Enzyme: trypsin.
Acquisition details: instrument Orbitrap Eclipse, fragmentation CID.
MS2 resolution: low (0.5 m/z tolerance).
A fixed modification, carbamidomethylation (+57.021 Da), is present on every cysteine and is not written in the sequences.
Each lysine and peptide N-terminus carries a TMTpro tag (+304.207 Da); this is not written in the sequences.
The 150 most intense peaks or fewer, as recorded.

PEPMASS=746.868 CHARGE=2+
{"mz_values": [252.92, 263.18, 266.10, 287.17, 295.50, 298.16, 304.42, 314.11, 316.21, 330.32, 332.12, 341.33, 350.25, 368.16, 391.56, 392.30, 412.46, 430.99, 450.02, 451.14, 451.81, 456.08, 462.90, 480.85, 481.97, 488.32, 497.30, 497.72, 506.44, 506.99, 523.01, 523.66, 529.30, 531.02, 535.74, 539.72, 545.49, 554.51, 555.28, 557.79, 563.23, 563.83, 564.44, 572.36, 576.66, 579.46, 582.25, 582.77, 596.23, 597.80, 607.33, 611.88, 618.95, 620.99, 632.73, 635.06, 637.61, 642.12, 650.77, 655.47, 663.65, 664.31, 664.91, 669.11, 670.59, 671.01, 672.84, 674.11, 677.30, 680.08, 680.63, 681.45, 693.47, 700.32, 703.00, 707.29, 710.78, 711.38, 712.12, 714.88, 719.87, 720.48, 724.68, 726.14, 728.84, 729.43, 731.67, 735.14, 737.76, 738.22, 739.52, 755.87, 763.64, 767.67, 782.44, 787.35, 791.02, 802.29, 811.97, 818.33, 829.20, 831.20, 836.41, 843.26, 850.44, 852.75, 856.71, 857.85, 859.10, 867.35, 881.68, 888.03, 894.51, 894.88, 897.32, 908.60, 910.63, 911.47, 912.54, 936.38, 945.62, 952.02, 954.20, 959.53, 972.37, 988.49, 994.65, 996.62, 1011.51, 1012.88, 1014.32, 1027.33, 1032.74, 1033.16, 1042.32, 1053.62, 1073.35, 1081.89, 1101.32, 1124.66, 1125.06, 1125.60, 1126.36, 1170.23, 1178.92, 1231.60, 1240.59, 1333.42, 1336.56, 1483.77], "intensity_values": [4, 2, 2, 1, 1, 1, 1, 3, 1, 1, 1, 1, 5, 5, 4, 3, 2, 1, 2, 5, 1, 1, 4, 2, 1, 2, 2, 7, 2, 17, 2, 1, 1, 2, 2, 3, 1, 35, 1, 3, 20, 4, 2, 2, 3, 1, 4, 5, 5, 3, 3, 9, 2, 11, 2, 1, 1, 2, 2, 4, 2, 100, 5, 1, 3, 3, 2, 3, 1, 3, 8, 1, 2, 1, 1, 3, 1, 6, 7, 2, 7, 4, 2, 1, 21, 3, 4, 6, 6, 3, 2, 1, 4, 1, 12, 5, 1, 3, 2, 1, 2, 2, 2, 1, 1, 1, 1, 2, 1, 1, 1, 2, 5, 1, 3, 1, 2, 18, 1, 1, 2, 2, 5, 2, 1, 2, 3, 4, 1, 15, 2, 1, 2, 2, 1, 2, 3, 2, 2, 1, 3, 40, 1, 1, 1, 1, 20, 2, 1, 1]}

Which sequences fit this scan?
1) SFGWETLDSF (99%)

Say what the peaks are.
  368.16 y3 +DSF
  582.25 y5 +TL
  711.38 y6 +E
  897.32 y7 +W
  392.30 b1 +S
  782.44 b4 +FGW
  911.47 b5 +E
  1125.60 b7 +TL
  1240.59 b8 +D
  350.25 y3-H2O
  912.54 b5 13C

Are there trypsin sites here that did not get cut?
Missed sites: 0.